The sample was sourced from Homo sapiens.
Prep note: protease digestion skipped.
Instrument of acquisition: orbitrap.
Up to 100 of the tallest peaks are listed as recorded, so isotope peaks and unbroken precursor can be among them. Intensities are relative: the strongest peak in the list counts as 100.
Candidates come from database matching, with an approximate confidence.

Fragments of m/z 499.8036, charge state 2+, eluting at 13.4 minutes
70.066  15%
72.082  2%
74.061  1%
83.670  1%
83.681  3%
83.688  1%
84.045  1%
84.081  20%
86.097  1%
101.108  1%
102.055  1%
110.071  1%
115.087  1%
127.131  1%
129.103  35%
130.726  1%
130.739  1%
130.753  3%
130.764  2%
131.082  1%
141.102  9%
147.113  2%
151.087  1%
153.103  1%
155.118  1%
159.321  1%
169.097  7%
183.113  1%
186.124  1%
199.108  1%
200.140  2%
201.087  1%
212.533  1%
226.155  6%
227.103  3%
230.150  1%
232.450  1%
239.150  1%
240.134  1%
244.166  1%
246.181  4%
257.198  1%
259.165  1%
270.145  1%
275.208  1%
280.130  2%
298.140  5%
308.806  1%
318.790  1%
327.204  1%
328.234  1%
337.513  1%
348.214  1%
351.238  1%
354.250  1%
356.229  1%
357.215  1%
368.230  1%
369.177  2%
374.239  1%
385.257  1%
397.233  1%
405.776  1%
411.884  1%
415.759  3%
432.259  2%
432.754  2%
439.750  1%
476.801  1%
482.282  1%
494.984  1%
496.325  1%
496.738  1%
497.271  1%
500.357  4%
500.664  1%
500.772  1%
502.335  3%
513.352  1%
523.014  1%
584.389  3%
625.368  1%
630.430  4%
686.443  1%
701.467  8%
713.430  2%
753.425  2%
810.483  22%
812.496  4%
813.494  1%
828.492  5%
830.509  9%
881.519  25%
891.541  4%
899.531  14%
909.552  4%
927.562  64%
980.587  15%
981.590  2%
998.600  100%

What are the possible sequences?
1. APEAKKQKV 0.99

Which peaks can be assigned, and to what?
246.181: y2; 374.239: y3; 502.335: y4; 630.430: y5; 701.467: y6; 351.238: y6++; 830.509: y7; 415.759: y7++; 927.562: y8; 169.097: b2; 298.140: b3; 369.177: b4; 497.271: b5; 625.368: b6; 753.425: b7; 881.519: b8; 356.229: y3-H2O; 357.215: y3-NH3; 812.496: y7-H2O; 909.552: y8-H2O; 151.087: b2-H2O; 280.130: b3-H2O; 240.134: b5-H2O++; 432.259: b8-H2O++; 432.754: b8-NH3++; 141.102: a2; 270.145: a3; 998.600: p; 199.108: internal PE-CO; 200.140: internal AK; 201.087: internal EA; 227.103: internal PE; 257.198: internal KK; 328.234: internal AKK; 385.257: internal KKQ; 513.352: internal KKQK; 70.066: imm(P); 72.082: imm(V); 84.045: imm(E-H2O); 84.081: imm(K-NH3); 101.108: imm(K); 102.055: imm(E); 813.494: y7-H2O 13C

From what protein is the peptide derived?
Nucleolin (NCL, P19338), residues 290 to 298.

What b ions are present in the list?
b2, b3, b4, b5, b6, b7 and b8.